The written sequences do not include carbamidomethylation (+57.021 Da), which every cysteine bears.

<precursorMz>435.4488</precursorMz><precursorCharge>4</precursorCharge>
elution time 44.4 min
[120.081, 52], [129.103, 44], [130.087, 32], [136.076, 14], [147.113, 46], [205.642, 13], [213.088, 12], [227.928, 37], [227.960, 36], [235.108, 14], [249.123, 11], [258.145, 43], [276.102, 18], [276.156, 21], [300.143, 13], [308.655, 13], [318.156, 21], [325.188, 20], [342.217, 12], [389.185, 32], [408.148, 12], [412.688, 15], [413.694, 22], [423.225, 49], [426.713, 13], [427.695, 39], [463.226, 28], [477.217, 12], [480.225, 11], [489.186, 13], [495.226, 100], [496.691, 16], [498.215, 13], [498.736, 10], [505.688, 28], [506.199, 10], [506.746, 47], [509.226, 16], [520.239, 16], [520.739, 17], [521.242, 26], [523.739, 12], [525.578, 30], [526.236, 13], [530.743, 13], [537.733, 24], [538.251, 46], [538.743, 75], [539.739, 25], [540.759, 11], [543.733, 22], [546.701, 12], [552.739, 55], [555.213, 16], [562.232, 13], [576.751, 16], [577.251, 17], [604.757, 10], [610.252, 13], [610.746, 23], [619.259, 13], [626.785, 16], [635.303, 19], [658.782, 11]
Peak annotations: none made
Top hit: none found

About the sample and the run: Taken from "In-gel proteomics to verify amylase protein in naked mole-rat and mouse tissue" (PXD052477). Organisms in this study: Mus musculus and Heterocephalus glaber. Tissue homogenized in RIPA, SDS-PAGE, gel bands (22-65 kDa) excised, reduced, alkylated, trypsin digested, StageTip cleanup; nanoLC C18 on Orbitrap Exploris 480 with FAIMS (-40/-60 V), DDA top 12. The sample: extract: in-gel tryptic digest. Peptides were generated by digestion with trypsin. Mass spectrometer Orbitrap Exploris 480, fragmentation HCD.